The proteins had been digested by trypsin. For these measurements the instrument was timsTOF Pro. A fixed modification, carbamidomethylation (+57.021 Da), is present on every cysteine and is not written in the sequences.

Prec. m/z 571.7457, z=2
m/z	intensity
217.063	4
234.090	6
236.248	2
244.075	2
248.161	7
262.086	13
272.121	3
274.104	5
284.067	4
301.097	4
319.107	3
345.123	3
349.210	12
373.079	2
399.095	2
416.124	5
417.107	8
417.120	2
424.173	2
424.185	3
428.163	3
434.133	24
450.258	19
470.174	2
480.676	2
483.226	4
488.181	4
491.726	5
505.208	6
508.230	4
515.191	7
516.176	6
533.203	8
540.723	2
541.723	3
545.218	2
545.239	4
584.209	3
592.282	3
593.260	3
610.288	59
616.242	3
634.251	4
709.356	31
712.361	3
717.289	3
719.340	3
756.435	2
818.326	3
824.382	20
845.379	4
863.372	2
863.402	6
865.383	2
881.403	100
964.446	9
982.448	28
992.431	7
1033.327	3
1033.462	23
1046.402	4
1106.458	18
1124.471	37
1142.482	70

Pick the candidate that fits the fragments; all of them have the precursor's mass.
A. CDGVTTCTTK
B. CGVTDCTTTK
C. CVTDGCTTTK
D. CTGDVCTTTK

Option D: CTGDVCTTTK. b and y ions matched to peaks: 7 for A, 7 for B, 7 for C and 13 for D.

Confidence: firm
Fragment assignments: {"a2": 234.09, "b2-H2O": 244.08, "y2": 248.16, "b2": 262.09, "int(TGD)": 274.10, "b3-H2O": 301.10, "b3": 319.11, "y3": 349.21, "b4-H2O": 416.12, "b4": 434.13, "y4": 450.26, "y9^2": 491.73, "a5": 505.21, "b5-H2O": 515.19, "b5": 533.20, "y5-H2O": 592.28, "y5-NH3": 593.26, "y5": 610.29, "y6": 709.36, "y7": 824.38, "y8": 881.40, "y9-H2O": 964.45, "y9": 982.45, "prec": 1142.48}